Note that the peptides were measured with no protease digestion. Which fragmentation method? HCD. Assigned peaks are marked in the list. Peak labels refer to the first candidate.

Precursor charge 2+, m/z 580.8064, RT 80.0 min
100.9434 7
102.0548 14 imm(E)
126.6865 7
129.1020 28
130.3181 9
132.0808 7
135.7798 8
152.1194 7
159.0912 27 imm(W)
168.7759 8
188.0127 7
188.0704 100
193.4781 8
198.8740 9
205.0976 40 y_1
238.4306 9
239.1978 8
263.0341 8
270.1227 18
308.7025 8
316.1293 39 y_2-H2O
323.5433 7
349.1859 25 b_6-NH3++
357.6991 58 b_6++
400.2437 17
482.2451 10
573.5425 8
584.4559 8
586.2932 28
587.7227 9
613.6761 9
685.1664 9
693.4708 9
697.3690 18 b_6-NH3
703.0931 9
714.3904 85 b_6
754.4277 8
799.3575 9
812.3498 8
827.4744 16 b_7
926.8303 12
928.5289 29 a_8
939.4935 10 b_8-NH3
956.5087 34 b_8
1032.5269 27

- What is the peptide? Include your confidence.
  KSIRNDIEW
Probability: 0.99
Close rivals: none found

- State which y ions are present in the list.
  y1.

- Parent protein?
  Mid1-interacting protein 1 (MID1IP1, Q9NPA3), residues 95 to 103.